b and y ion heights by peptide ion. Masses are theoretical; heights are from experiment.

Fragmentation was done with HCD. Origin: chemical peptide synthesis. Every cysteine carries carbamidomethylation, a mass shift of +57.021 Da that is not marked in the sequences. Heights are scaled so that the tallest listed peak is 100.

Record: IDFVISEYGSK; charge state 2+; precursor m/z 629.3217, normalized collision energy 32
mz:147.113 i:7 ion:y(1)
mz:229.118 i:51 ion:b(2)
mz:234.145 i:5 ion:y(2)
mz:291.166 i:13 ion:y(3)
mz:376.187 i:55 ion:b(3)
mz:392.198 i:1 ion:y(7)++
mz:454.230 i:24 ion:y(4)
mz:475.255 i:13 ion:b(4)
mz:515.266 i:1 ion:y(9)++
mz:583.272 i:10 ion:y(5)
mz:588.339 i:1 ion:b(5)
mz:670.304 i:61 ion:y(6)
mz:783.388 i:100 ion:y(7)
mz:882.457 i:34 ion:y(8)
mz:1029.525 i:30 ion:y(9)
mz:1144.552 i:21 ion:y(10)

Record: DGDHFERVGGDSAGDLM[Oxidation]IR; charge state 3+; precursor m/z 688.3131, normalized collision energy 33
mz:173.056 i:17 ion:b(2)
mz:175.119 i:38 ion:y(1)
mz:288.083 i:8 ion:b(3)
mz:288.203 i:11 ion:y(2)
mz:425.142 i:57 ion:b(4)
mz:429.180 i:39 ion:b(7)++
mz:435.238 i:9 ion:y(3)
mz:478.715 i:12 ion:b(8)++
mz:507.225 i:15 ion:b(9)++
mz:535.736 i:28 ion:b(10)++
mz:548.323 i:49 ion:y(4)
mz:572.210 i:17 ion:b(5)
mz:593.250 i:76 ion:b(11)++
mz:636.766 i:28 ion:b(12)++
mz:672.284 i:16 ion:b(13)++
mz:681.843 i:16 ion:y(13)++
mz:700.795 i:16 ion:b(14)++
mz:720.371 i:57 ion:y(6)
mz:746.365 i:48 ion:y(14)++
mz:758.308 i:67 ion:b(15)++
mz:791.408 i:23 ion:y(7)
mz:814.850 i:12 ion:b(16)++
mz:819.899 i:100 ion:y(15)++
mz:878.440 i:35 ion:y(8)
mz:888.428 i:18 ion:y(16)++
mz:945.942 i:4 ion:y(17)++
mz:956.422 i:3 ion:b(8)
mz:993.467 i:14 ion:y(9)
mz:1050.488 i:4 ion:y(10)
mz:1107.510 i:9 ion:y(11)
mz:1185.492 i:9 ion:b(11)
mz:1206.578 i:7 ion:y(12)

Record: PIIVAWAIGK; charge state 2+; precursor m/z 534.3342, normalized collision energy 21
mz:147.113 i:5 ion:y(1)
mz:204.134 i:9 ion:y(2)
mz:211.144 i:69 ion:b(2)
mz:324.228 i:32 ion:b(3)
mz:423.297 i:10 ion:b(4)
mz:574.335 i:12 ion:y(5)
mz:645.372 i:20 ion:y(6)
mz:744.440 i:43 ion:y(7)
mz:857.524 i:100 ion:y(8)

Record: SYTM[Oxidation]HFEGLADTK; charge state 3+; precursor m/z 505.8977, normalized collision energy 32
mz:147.113 i:20 ion:y(1)
mz:248.160 i:100 ion:y(2)
mz:251.103 i:17 ion:b(2)
mz:363.187 i:10 ion:y(3)
mz:434.225 i:16 ion:y(4)
mz:509.254 i:47 ion:y(9)++
mz:547.309 i:4 ion:y(5)
mz:582.771 i:13 ion:y(10)++
mz:604.330 i:33 ion:y(6)
mz:633.295 i:45 ion:y(11)++
mz:636.245 i:1 ion:b(5)
mz:714.827 i:4 ion:y(12)++
mz:733.373 i:23 ion:y(7)
mz:880.441 i:28 ion:y(8)
mz:969.377 i:3 ion:b(8)
mz:1017.500 i:22 ion:y(9)

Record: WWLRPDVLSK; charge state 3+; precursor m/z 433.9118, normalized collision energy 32
mz:147.113 i:55 ion:y(1)
mz:234.145 i:100 ion:y(2)
mz:329.692 i:3 ion:y(6)++
mz:347.229 i:17 ion:y(3)
mz:373.166 i:4 ion:b(2)
mz:407.743 i:7 ion:y(7)++
mz:427.719 i:1 ion:b(6)++
mz:446.297 i:16 ion:y(4)
mz:464.285 i:69 ion:y(8)++
mz:557.324 i:67 ion:y(9)++
mz:561.324 i:2 ion:y(5)
mz:577.311 i:32 ion:b(9)++
mz:658.377 i:12 ion:y(6)
mz:814.478 i:3 ion:y(7)
mz:854.431 i:5 ion:b(6)
mz:927.562 i:3 ion:y(8)
mz:953.499 i:4 ion:b(7)

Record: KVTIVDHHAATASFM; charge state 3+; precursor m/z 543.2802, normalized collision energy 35
mz:150.058 i:100 ion:y(1)
mz:228.171 i:9 ion:b(2)
mz:297.127 i:20 ion:y(2)
mz:329.218 i:6 ion:b(3)
mz:442.302 i:3 ion:b(4)
mz:465.761 i:9 ion:b(8)++
mz:501.280 i:21 ion:b(9)++
mz:536.799 i:20 ion:b(10)++
mz:541.371 i:3 ion:b(5)
mz:587.322 i:11 ion:b(11)++
mz:622.841 i:13 ion:b(12)++
mz:656.398 i:6 ion:b(6)
mz:666.357 i:13 ion:b(13)++
mz:793.457 i:7 ion:b(7)
mz:930.516 i:3 ion:b(8)
mz:1001.553 i:2 ion:b(9)

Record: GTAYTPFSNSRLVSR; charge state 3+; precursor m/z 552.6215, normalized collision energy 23
mz:159.076 i:8 ion:b(2)
mz:175.119 i:1 ion:y(1)
mz:230.114 i:1 ion:b(3)
mz:393.177 i:4 ion:b(4)
mz:533.294 i:3 ion:y(9)++
mz:581.820 i:100 ion:y(10)++
mz:632.344 i:62 ion:y(11)++
mz:713.875 i:54 ion:y(12)++
mz:749.394 i:48 ion:y(13)++

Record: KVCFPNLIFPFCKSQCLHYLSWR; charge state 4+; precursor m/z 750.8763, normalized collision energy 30
mz:175.119 i:8 ion:y(1)
mz:228.171 i:2 ion:b(2)
mz:361.198 i:2 ion:y(2)
mz:373.686 i:8 ion:b(6)++
mz:388.201 i:2 ion:b(3)
mz:430.228 i:15 ion:b(7)++
mz:431.222 i:7 ion:y(6)++
mz:448.230 i:9 ion:y(3)
mz:486.770 i:3 ion:b(8)++
mz:535.270 i:9 ion:b(4)
mz:560.305 i:2 ion:b(9)++
mz:561.314 i:11 ion:y(4)
mz:627.968 i:45 ion:y(14)+++
mz:675.325 i:9 ion:y(10)++
mz:676.328 i:2 ion:b(16)+++
mz:676.991 i:21 ion:y(15)+++
mz:724.378 i:16 ion:y(5)
mz:739.372 i:10 ion:y(11)++
mz:746.365 i:35 ion:b(6)
mz:819.387 i:18 ion:y(12)++
mz:822.745 i:3 ion:y(19)+++
mz:859.449 i:53 ion:b(7)
mz:861.437 i:18 ion:y(6)
mz:871.768 i:3 ion:y(20)+++
mz:892.922 i:15 ion:y(13)++
mz:941.448 i:100 ion:y(14)++
mz:972.534 i:26 ion:b(8)
mz:974.521 i:9 ion:y(7)
mz:1014.982 i:46 ion:y(15)++
mz:1071.524 i:3 ion:y(16)++
mz:1119.602 i:9 ion:b(9)
mz:1134.551 i:3 ion:y(8)
mz:1233.614 i:3 ion:y(19)++
mz:1349.642 i:7 ion:y(10)

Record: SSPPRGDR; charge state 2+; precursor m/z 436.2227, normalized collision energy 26
mz:175.071 i:21 ion:b(2)
mz:175.119 i:86 ion:y(1)
mz:347.167 i:4 ion:y(3)
mz:349.191 i:100 ion:y(6)++
mz:392.707 i:13 ion:y(7)++
mz:525.278 i:4 ion:b(5)
mz:600.321 i:7 ion:y(5)
mz:697.326 i:94 ion:b(7)

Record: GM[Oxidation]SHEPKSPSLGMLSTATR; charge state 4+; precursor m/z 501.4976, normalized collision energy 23
mz:175.119 i:2 ion:y(1)
mz:224.629 i:2 ion:y(4)++
mz:268.145 i:7 ion:y(5)++
mz:276.167 i:5 ion:y(2)
mz:324.687 i:5 ion:y(6)++
mz:347.204 i:18 ion:y(3)
mz:390.208 i:1 ion:y(7)++
mz:408.861 i:3 ion:b(12)+++
mz:448.251 i:27 ion:y(4)
mz:484.219 i:1 ion:b(9)++
mz:490.236 i:5 ion:b(14)+++
mz:519.246 i:5 ion:b(15)+++
mz:527.735 i:6 ion:b(10)++
mz:535.283 i:80 ion:y(5)
mz:558.198 i:7 ion:b(5)
mz:584.277 i:6 ion:b(11)++
mz:612.788 i:62 ion:b(12)++
mz:648.367 i:17 ion:y(6)
mz:678.308 i:100 ion:b(13)++
mz:734.850 i:13 ion:b(14)++
mz:778.366 i:1 ion:b(15)++

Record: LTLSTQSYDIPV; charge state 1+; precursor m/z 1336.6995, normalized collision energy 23
mz:215.139 i:2 ion:y(2)
mz:644.361 i:6 ion:b(6)
mz:693.345 i:2 ion:y(6)
mz:731.393 i:4 ion:b(7)
mz:821.404 i:2 ion:y(7)
mz:894.457 i:5 ion:b(8)
mz:1009.484 i:67 ion:y(9)
mz:1122.568 i:100 ion:y(10)